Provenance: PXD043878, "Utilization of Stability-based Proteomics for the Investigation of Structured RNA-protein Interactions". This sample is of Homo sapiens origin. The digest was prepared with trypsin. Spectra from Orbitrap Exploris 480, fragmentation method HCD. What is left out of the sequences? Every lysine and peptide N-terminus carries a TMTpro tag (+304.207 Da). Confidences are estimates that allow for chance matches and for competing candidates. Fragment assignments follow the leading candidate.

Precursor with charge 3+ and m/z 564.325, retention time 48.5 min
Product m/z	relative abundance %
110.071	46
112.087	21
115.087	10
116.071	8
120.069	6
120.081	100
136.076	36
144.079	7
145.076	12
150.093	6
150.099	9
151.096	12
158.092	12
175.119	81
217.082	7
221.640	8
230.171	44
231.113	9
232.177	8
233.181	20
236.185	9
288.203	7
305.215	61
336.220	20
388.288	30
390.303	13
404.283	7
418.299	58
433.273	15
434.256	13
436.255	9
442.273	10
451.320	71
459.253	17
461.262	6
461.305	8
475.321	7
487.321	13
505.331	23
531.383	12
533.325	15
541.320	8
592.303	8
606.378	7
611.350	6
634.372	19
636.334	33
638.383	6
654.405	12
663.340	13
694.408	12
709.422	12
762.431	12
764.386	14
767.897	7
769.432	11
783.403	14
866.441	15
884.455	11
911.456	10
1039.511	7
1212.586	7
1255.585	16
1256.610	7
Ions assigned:
175.12  y1
305.22  cleaved tag
418.30  b1
112.09  imm(R-NH3)
336.22  y5 2+
459.25  y7 2+
390.30  a1
654.41  y5-NH3
158.09  y1-NH3
531.38  b2
769.43  y6-NH3
541.32  y4-NH3
288.20  y2
What it could be:
  LLQDMDINRLR, probability 99%
Mods: only the fixed ones; Chemical formula: C66[13C]7H128N20[15N]2O21S; Calculated mass: 1689.9521 Da; Backbone bonds with an ion: 6 of 10; Protein match: Lipopolysaccharide-responsive and beige-like anchor protein (LRBA, P50851); Location: 1506-1516; Neutral mass: 1689.953 Da; Order not shown by the fragments: Q3-D4, M5-D6, I7-R9